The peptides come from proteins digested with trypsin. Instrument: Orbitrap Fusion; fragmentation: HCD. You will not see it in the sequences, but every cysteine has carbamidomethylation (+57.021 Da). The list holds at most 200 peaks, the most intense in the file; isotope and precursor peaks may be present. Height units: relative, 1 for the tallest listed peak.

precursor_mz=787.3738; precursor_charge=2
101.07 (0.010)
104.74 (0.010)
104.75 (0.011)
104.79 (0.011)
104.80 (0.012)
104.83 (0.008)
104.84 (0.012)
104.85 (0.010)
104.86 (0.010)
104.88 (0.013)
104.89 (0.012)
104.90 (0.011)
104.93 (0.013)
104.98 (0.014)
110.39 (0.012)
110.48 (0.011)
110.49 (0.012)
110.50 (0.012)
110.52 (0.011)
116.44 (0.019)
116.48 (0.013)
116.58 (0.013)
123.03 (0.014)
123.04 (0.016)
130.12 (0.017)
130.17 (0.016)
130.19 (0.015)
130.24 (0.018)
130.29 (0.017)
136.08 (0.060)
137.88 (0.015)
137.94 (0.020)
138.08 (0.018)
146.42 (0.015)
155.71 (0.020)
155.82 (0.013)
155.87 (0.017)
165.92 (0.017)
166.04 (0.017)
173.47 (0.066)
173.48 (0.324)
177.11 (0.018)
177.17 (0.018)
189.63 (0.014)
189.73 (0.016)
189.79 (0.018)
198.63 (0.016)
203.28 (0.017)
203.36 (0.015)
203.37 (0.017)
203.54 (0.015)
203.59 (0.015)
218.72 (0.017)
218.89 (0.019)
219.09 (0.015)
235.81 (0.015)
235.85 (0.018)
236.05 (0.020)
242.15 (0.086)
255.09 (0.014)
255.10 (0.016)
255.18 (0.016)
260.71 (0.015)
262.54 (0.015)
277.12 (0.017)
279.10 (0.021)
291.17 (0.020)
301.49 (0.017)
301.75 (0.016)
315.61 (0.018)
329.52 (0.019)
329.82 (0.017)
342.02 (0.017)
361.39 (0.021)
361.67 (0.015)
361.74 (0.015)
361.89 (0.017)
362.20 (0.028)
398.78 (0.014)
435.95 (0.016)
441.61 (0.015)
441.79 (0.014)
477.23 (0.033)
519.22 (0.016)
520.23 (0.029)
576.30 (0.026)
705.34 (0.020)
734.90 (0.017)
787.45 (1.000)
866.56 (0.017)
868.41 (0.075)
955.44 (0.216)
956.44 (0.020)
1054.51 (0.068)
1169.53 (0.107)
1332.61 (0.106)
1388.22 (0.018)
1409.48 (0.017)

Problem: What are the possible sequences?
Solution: AGIYDVSYEVDASGK (confident, 99%)

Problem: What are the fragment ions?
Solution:
291.17 y3
362.20 y4
477.23 y5
576.30 y6
705.34 y7
868.41 y8
955.44 y9
1054.51 y10
1169.53 y11
1332.61 y12
242.15 b3
520.23 b5
101.07 a2
136.08 immonium Y
956.44 y9 isotope

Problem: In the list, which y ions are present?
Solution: y3, y4, y5, y6, y7, y8, y9, y10, y11 and y12.